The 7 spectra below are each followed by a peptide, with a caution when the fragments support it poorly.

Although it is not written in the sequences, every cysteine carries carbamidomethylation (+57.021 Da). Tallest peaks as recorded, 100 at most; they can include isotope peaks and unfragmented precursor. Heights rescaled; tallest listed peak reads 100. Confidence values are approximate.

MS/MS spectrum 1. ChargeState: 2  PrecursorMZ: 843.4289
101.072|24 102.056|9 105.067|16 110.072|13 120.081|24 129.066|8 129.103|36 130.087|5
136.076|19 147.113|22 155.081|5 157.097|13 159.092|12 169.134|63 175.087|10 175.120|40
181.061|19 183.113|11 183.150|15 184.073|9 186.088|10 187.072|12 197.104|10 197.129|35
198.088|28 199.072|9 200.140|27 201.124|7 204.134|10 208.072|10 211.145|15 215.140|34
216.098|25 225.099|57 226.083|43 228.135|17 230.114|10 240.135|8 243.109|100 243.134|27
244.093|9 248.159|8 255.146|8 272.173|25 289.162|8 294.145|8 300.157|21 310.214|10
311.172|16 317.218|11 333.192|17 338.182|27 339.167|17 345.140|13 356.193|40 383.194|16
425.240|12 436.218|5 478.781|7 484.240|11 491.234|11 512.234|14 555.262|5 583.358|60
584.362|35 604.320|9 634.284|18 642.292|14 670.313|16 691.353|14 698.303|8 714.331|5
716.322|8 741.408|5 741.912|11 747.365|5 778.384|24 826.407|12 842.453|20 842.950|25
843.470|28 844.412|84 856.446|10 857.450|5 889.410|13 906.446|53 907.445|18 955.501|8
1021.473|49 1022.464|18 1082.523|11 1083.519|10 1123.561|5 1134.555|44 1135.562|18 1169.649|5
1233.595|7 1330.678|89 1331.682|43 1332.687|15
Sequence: QNLPVIDQSSLW[Oxidation]NR (very likely, 90%)
Error: -5.9 ppm | Organism: Neurospora crassa | Residues whose order the peaks leave open: Q1-N2, P4-V5
Marked peaks:
101.072: a1
159.092: W immonium
175.120: y1
225.099: b2-18
226.083: b2-17
243.109: b2
289.162: y2
310.214: LPV internal
338.182: b3-18
339.167: b3-17
356.193: b3
425.240: PVID internal
436.218: b4-17
491.234: y3
604.320: y4
691.353: y5
778.384: y6
889.410: y7-17
906.446: y7
907.445: y7 isotope
1021.473: y8
1134.555: y9
1135.562: y9 isotope
1330.678: y11
1331.682: y11 isotope
1332.687: y11 2nd isotope

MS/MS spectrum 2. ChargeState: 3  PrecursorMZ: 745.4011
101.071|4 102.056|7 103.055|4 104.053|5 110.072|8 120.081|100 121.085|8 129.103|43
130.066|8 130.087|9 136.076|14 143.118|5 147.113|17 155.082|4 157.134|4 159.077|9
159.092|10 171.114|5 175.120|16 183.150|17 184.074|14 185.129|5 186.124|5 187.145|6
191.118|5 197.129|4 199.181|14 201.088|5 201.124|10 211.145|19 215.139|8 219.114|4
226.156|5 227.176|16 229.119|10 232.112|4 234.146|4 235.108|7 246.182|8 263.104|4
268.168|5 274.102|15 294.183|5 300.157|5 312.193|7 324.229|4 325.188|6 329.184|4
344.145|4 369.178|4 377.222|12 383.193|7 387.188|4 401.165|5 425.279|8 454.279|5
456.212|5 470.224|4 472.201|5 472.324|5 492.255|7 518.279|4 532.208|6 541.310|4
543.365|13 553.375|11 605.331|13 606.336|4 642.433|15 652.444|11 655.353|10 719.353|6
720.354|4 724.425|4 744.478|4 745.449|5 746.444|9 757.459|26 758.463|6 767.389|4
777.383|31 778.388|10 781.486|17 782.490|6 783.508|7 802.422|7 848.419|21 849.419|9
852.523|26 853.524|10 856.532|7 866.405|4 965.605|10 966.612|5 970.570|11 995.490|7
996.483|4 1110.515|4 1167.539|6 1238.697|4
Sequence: KPTLLVEALTGDFAGDLDMVK selected as M+1 (near certain, 99%)
Organism: Neurospora crassa | Residues whose order the peaks leave open: K1-P2, T3-L5, G15-D16
Marked peaks:
102.056: E immonium
104.053: M immonium
120.081: F immonium
121.085: F immonium isotope
129.103: y1-18
130.087: y1-17
147.113: y1
226.156: b2
246.182: y2
274.102: TGD internal
294.183: PTL-18 internal
300.157: VEA internal
312.193: PTL internal
344.145: DLD internal
377.222: y3
387.188: LTGD internal
401.165: GDLD internal
425.279: PTLL internal
492.255: y4
553.375: b5
605.331: y5
606.336: y5 isotope
652.444: b6
777.383: y7
778.388: y7 isotope
781.486: b7
782.490: b7 isotope
848.419: y8
849.419: y8 isotope
852.523: b8
853.524: b8 isotope
965.605: b9
966.612: b9 isotope
995.490: y9
1110.515: y10
1167.539: y11
1238.697: b12

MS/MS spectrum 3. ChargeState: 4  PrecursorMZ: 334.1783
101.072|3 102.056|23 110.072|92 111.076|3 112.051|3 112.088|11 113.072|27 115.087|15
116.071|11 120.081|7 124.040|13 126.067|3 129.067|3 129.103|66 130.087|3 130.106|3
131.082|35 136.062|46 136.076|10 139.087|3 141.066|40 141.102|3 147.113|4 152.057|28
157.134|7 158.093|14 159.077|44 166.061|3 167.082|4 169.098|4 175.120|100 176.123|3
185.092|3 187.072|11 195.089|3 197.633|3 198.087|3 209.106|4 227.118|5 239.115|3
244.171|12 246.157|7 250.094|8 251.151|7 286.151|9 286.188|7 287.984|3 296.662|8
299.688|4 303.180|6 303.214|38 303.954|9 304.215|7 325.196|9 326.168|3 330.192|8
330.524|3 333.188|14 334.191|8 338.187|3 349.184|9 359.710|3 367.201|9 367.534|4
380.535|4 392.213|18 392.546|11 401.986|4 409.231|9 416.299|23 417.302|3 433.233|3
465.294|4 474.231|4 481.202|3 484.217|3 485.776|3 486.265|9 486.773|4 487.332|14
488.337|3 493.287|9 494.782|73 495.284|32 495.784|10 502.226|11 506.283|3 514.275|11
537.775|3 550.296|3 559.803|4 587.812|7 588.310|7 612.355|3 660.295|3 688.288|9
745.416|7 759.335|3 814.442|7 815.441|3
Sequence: GTGESREEALKR selected as M+1 (near certain, 99%)
Organism: Neurospora crassa | Residues whose order the peaks leave open: G1-T2, G3-E4, S5-R6
Marked peaks:
102.056: E immonium
112.088: R-17 immonium
131.082: a2
141.066: b2-18
158.093: y1-17
159.077: b2
175.120: y1
176.123: y1 isotope
187.072: GE internal
198.087: b3-18
244.171: y4^2
286.151: RE internal
286.188: y2-17
299.688: y5-18^2
303.214: y2
304.215: y2 isotope
330.192: y8^3
330.524: y8^3 isotope
392.213: y10^3
392.546: y10^3 isotope
416.299: y3
417.302: y3 isotope
485.776: y8-18^2
486.265: y8-17^2
487.332: y4
488.337: y4 isotope
494.782: y8^2
495.284: y8^2 isotope
495.784: y8^2 2nd isotope
502.226: ESRE internal
550.296: y9-18^2
587.812: y10^2
588.310: y10^2 isotope
745.416: y6

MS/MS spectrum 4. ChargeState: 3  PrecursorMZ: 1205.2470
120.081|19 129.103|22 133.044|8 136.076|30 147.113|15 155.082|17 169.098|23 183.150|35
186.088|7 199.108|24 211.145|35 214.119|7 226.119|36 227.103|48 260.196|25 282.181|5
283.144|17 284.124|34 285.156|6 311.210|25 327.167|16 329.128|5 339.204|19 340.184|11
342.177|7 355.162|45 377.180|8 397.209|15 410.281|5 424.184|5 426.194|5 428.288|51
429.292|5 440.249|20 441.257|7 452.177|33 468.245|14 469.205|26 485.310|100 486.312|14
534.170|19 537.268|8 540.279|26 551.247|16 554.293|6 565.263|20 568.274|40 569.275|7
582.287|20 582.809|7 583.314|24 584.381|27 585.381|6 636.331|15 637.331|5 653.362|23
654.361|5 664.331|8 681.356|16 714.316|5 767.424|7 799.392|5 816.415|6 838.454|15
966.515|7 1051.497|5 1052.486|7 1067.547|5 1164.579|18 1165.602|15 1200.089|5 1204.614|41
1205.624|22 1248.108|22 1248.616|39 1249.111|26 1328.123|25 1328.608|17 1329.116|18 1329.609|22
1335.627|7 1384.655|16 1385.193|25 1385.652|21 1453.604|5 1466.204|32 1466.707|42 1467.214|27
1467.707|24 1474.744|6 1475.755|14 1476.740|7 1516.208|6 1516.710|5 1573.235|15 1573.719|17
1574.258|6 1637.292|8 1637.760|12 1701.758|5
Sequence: LPEGANVYLCPATLRPETMYGQVCCFVGPALK selected as M+2 (toss-up, 55%); alternatively LPEGANVYLCPATLRPETMYGQ[Deamidated]VCCFVGPALK selected as M+1 (long shot, 30%)
Organism: Neurospora crassa
Marked peaks for the first candidate:
120.081: F immonium
129.103: y1-18
133.044: C(cam) immonium
136.076: Y immonium
147.113: y1
183.150: a2
211.145: b2
226.119: GPA internal
260.196: y2
282.181: PAL internal
284.124: PEG internal
285.156: ANV internal
329.128: CPA internal
339.204: GPAL internal
340.184: b3
342.177: GANV internal
355.162: PEGA internal
377.180: NVY internal
397.209: b4
428.288: y4
429.292: y4 isotope
440.249: a5
468.245: b5
469.205: PEGAN internal
485.310: y5
486.312: y5 isotope
554.293: a6
565.263: b6-17
568.274: PEGANV internal
569.275: PEGANV internal isotope
582.287: b6
584.381: y6
585.381: y6 isotope
653.362: a7
654.361: a7 isotope
664.331: b7-17
681.356: b7
1051.497: y9
1248.108: y22^2
1248.616: y22^2 isotope
1249.111: y22^2 2nd isotope
1328.123: y23^2
1335.627: y12
1384.655: y24^2
1466.204: y25^2
1466.707: y25^2 isotope
1467.214: y25^2 2nd isotope
1467.707: y25^2 3rd isotope

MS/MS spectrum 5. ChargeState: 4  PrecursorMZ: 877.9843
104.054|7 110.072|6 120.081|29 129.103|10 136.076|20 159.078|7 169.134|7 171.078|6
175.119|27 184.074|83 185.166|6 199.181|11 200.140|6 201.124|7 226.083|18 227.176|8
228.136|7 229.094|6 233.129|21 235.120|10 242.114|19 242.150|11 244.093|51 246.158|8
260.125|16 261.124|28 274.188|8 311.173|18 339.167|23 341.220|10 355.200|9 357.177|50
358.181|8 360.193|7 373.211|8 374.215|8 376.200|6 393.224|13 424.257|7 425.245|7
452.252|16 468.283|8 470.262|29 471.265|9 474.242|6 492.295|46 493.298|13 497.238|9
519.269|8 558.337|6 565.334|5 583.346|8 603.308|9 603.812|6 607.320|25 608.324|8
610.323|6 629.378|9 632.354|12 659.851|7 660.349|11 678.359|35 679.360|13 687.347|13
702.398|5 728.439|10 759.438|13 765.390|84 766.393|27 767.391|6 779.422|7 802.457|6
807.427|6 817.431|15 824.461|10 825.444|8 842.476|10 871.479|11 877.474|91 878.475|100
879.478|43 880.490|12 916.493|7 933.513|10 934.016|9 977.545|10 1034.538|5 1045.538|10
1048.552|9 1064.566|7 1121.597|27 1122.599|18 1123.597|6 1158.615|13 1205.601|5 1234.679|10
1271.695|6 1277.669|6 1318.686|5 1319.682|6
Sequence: ENILITSALPYVNNVPHLGNIIGSVLSADVFAR selected as M+2 (toss-up, 60%); alternatively ENILITSALPYVN[Deamidated]NVPHLGNIIGSVLSADVFAR selected as M+1 (long shot, 15%); alternatively ENILITSALPYVNN[Deamidated]VPHLGNIIGSVLSADVFAR selected as M+1 (long shot, 15%)
Organism: Neurospora crassa
Marked peaks for the first candidate:
110.072: H immonium
120.081: F immonium
136.076: Y immonium
159.078: SA internal
175.119: y1
199.181: IL-28 internal
200.140: NI-28 internal
201.124: LS internal
226.083: b2-18
227.176: IL internal
228.136: NI internal
229.094: NN internal
233.129: PY-28 internal
235.120: PH internal
242.114: TSA-18 internal
244.093: b2
246.158: y2
260.125: TSA internal
261.124: PY internal
311.173: NVP internal
339.167: b3-18
341.220: NIL internal
357.177: b3
358.181: b3 isotope
360.193: PYV internal
373.211: ITSA internal
376.200: y3-17
393.224: y3
452.252: b4-18
470.262: b4
471.265: b4 isotope
492.295: y4
493.298: y4 isotope
519.269: PHLGN internal
565.334: b5-18
583.346: b5
607.320: y5
608.324: y5 isotope
632.354: PHLGNI internal
660.349: y6-18
678.359: y6
679.360: y6 isotope
687.347: PYVNNV internal
765.390: y7
766.393: y7 isotope
767.391: y7 2nd isotope
825.444: b8-17
933.513: y18^2
934.016: y18^2 isotope
977.545: y9
1064.566: y10
1121.597: y11
1122.599: y11 isotope
1123.597: y11 2nd isotope
1234.679: y12

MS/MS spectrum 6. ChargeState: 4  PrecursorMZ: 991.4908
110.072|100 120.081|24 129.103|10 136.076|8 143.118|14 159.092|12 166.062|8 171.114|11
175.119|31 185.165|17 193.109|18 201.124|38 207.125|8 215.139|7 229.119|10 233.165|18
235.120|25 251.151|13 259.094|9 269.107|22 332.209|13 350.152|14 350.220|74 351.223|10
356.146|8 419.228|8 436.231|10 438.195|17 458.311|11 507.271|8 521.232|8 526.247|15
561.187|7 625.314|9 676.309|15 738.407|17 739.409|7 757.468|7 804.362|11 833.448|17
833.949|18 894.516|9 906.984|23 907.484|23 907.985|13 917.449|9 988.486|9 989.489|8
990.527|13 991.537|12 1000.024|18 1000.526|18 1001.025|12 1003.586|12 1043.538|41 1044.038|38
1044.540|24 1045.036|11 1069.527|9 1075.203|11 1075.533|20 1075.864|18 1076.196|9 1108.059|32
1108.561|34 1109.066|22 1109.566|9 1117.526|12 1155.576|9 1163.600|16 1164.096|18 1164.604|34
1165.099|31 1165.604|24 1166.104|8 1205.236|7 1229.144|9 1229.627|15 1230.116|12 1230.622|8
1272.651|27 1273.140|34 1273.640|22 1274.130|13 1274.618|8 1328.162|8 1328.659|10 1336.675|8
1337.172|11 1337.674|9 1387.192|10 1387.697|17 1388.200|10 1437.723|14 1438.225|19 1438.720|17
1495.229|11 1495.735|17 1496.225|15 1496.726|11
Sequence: VLHMSGLPHDTTQSELESWFTQYGGRPIAFWTLR selected as M+2 (near certain, 99%)
Organism: Neurospora crassa | Residues whose order the peaks leave open: V1-H3, M4-G6, P8-H9, S14-E15, T21-L33
Marked peaks:
110.072: H immonium
120.081: F immonium
136.076: Y immonium
143.118: GL-28 internal
159.092: W immonium
171.114: GL internal
175.119: y1
185.165: a2
207.125: PH-28 internal
215.139: TL internal
235.120: PH internal
251.151: LH internal
269.107: HM internal
332.209: b3-18
350.220: b3
351.223: b3 isotope
625.314: b6
833.448: y14^2
833.949: y14^2 isotope
906.984: y15^2
907.484: y15^2 isotope
907.985: y15^2 2nd isotope
1000.024: y16^2
1000.526: y16^2 isotope
1001.025: y16^2 2nd isotope
1043.538: y17^2
1044.038: y17^2 isotope
1044.540: y17^2 2nd isotope
1045.036: y17^2 3rd isotope
1069.527: b10-18
1075.203: y27^3
1075.533: y27^3 isotope
1075.864: y27^3 2nd isotope
1076.196: y27^3 3rd isotope
1108.059: y18^2
1108.561: y18^2 isotope
1109.066: y18^2 2nd isotope
1109.566: y18^2 3rd isotope
1164.604: y19^2
1165.099: y19^2 isotope
1165.604: y19^2 2nd isotope
1166.104: y19^2 3rd isotope
1272.651: y21^2
1328.162: y22-17^2
1328.659: y22-17^2 isotope
1336.675: y22^2
1337.172: y22^2 isotope
1337.674: y22^2 2nd isotope
1387.192: y23^2
1387.697: y23^2 isotope
1388.200: y23^2 2nd isotope
1437.723: y24^2
1438.225: y24^2 isotope
1438.720: y24^2 2nd isotope
1495.229: y25^2
1495.735: y25^2 isotope
1496.225: y25^2 2nd isotope
1496.726: y25^2 3rd isotope

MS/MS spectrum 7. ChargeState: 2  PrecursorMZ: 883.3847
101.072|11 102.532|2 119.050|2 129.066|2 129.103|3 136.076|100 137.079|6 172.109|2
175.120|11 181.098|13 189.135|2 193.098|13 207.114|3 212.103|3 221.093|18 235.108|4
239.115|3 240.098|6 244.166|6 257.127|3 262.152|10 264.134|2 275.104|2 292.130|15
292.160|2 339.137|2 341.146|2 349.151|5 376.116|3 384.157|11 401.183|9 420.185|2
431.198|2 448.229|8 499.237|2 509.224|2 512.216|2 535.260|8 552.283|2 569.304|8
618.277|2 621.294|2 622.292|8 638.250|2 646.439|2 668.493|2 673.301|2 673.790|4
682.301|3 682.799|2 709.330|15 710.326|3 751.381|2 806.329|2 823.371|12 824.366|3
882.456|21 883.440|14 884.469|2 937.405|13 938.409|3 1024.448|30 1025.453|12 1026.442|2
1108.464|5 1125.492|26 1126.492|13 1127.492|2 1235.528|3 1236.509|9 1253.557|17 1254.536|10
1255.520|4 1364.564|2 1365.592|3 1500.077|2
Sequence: YGYQQTSNNSSSWSR selected as M+1 (near certain, 99%)
Organism: Neurospora crassa | Residues whose order the peaks leave open: Y1-G2, S7-N8
Marked peaks:
101.072: Q immonium
136.076: Y immonium
137.079: Y immonium isotope
175.120: y1
193.098: a2
221.093: b2
257.127: QQ internal
262.152: y2
264.134: YQ-28 internal
292.130: YQ internal
349.151: GYQ internal
384.157: b3
448.229: y3
512.216: b4
535.260: y4
618.277: y11-18^2
622.292: y5
682.301: y12-18^2
682.799: y12-18^2 isotope
709.330: y6
823.371: y7
1024.448: y9
1025.453: y9 isotope
1108.464: y10-17
1125.492: y10
1126.492: y10 isotope
1127.492: y10 2nd isotope
1253.557: y11

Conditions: Biological source: Neurospora crassa. Sample details: strain: FGSC 2489; genotype: wild type; medium: Vogel's salts, pre-grown on 2% sucrose; treatment: cellobiose; dose: 0.5%; time: 2 minute. The sample was digested using trypsin. The experiment used Q Exactive as its mass spectrometer.